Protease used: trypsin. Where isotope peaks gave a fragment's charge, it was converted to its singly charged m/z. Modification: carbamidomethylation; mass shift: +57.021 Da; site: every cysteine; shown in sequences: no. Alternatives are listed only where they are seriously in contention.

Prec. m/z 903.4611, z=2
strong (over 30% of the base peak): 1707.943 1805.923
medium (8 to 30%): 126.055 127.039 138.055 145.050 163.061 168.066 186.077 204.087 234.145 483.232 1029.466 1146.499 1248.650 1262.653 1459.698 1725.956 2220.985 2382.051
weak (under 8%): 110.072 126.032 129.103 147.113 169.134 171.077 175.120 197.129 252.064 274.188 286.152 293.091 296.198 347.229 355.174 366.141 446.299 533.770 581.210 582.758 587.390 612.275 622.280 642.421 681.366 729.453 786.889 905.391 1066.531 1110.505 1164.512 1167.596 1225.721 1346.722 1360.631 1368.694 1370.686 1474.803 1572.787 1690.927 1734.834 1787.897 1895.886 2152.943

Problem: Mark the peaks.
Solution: y1 +K 147.11 | y2 +S 234.15 | y3 +I 347.23 | y4 +V 446.30 | y6 +PV 642.42 | y7 +S 729.45 | y12 1225.72 | b2 +RE 286.15 | b4 +S[Phospho]Q 581.21 | b7 +PNI 905.39 | b10 +TAS 1164.51 | b10++ 582.76 | b12 +PV 1360.63 | b13 +V 1459.70 | b14 +I 1572.79 | b14++ 786.89 | y1-H2O 129.10 | b3-H3PO4 355.17 | b4-H3PO4 483.23 | b10-H3PO4 1066.53 | b10-H2O 1146.50 | b10-H3PO4++ 533.77 | b11-H2O++ 622.28 | b12-H3PO4 1262.65 | b13-H3PO4++ 681.37 | b14-H3PO4 1474.80 | p 1805.92 | int(PVV) 296.20

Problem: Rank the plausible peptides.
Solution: RES[Phospho]QPNITASPVVISK
Assignment confidence: near certain

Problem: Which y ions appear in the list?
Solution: y1, y2, y3, y4, y6, y7 and y12.

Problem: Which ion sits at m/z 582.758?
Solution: mz=582.758; ion=b10++; description=the first 10 residues (RESQPNITAS), charge 2+